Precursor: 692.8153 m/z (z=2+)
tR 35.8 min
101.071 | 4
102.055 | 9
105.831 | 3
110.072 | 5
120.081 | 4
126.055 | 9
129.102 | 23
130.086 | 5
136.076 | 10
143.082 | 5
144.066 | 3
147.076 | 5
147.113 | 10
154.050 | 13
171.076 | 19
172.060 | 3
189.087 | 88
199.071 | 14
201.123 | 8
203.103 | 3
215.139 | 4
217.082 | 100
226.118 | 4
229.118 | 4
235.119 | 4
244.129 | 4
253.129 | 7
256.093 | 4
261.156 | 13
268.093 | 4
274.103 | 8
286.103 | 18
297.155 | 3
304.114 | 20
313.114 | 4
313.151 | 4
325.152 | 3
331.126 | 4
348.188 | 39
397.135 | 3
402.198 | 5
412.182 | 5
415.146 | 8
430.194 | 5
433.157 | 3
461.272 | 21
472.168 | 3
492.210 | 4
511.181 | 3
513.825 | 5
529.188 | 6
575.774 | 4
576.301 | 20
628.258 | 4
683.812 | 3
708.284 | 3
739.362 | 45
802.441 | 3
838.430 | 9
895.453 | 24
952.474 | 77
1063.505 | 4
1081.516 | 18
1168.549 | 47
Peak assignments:
m/z 102.055: Imm-E
m/z 129.102: y1-H2O
m/z 130.086: y1-NH3
m/z 136.076: Imm-Y
m/z 147.113: y1
m/z 189.087: a2
m/z 199.071: b2-H2O
m/z 201.123: internal-IS
m/z 217.082: b2
m/z 229.118: internal-DI
m/z 244.129: y2-NH3
m/z 256.093: internal-SEG-H2O
m/z 261.156: y2
m/z 274.103: internal-SEG
m/z 286.103: b3-H2O
m/z 304.114: b3
m/z 331.126: internal-SEGG
m/z 348.188: y3
m/z 415.146: b4-H2O
m/z 430.194: internal-DISN
m/z 433.157: b4
m/z 461.272: y4
m/z 472.168: b5-H2O
m/z 529.188: b6-H2O
m/z 575.774: y11-H2O^2+
m/z 576.301: y5
m/z 628.258: b7-H2O
m/z 683.812: parent-H2O^2+
m/z 739.362: y6
m/z 838.430: y7
m/z 895.453: y8
m/z 952.474: y9
m/z 1063.505: y10-H2O
m/z 1081.516: y10
m/z 1168.549: y11
Match: SESEGGVYDISNK
Est. probability: 99%
Error: +0.5 ppm; Bonds covered: 11 of 12; Taxon: Caenorhabditis elegans; Neutral mass: 1383.616 Da; Specificity: one end was not made by the enzyme; Stretches of unproven order: S1-E2

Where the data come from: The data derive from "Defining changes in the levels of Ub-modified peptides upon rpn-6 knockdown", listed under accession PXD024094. Source species: Caenorhabditis elegans. Cleaved with trypsin. Instrument: Q Exactive HF; fragmentation: HCD.